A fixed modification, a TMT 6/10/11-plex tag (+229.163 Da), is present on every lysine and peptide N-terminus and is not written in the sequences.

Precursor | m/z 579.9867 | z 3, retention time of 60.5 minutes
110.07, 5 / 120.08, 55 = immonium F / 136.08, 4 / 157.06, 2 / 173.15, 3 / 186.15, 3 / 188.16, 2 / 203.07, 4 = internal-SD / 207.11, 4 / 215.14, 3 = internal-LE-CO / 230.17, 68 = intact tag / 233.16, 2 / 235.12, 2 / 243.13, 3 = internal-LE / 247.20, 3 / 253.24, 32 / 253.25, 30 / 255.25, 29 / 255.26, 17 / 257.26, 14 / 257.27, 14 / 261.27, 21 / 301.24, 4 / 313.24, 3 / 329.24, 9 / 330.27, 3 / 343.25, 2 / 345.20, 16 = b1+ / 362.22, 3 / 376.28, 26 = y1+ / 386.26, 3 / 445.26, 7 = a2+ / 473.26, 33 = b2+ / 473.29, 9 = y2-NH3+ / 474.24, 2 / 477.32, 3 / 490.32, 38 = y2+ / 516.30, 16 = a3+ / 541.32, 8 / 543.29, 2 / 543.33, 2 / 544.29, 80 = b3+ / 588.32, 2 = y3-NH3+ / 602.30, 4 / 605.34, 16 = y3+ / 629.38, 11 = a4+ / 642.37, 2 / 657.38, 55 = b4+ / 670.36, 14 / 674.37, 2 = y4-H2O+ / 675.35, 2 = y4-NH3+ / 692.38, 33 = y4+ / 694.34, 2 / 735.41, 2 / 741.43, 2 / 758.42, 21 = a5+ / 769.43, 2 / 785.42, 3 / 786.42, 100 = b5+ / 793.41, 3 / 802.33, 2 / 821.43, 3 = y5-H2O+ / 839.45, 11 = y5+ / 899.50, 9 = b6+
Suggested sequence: DQALEIFSDNK (confidence 99%)
Error: +1.8 ppm; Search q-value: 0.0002; Protein: threonine--tRNA ligase (KIW84_023212, A0A9D5B665); Taxon: Pisum sativum; Observed mass: 1736.938 Da; Residues the ladder does not order: none

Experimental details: Species of origin: Lathyrus oleraceus subsp. oleraceus. Sample details: material: seed protein isolate. Peptides were generated by digestion with trypsin. Note that the instrument was Q Exactive.